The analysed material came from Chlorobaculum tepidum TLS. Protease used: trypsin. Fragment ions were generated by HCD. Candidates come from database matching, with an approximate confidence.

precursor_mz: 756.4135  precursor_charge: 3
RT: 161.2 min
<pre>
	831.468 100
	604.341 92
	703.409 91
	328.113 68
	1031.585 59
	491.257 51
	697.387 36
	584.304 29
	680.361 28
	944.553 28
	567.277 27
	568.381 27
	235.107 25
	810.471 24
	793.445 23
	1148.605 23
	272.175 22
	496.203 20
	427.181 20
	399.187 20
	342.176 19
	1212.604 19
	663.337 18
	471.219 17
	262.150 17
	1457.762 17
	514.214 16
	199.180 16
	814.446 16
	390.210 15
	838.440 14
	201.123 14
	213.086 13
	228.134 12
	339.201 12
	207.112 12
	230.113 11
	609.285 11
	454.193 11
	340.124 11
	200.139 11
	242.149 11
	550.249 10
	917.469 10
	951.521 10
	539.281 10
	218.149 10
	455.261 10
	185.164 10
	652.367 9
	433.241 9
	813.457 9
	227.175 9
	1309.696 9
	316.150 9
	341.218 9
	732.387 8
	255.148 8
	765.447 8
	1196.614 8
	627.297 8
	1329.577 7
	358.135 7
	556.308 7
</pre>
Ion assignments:
mz,ion
262.15,y2
390.21,y3
491.26,y4
604.34,y5
703.41,y6
831.47,y7
944.55,y8
1031.59,y9
1457.76,y13
227.18,b2
584.30,b5
697.39,b6
810.47,b7
813.46,y7-H2O
814.45,y7-NH3
567.28,b5-NH3
680.36,b6-NH3
793.45,b7-NH3
199.18,a2
556.31,a5
200.14,internal-NL-CO
201.12,internal-SI
213.09,internal-PD
228.13,internal-NL
230.11,internal-TQ
242.15,internal-IQ
328.11,internal-PDD
340.12,internal-ENN-H2O
341.22,internal-NLI
342.18,internal-NNL
358.14,internal-ENN
427.18,internal-PDDV
455.26,internal-NNLI
471.22,internal-IENN
514.21,internal-PDDVS
627.30,internal-PDDVSI
First choice: LIENNLIPDDVSIQVLTQSR [99%]
Mods: none | Theoretical neutral mass: 2266.2169 Da | Precursor mass error: +0.8 ppm | Share of listed intensity explained: 72% | Organism: Chlorobaculum tepidum | Observed mass: 2266.219 Da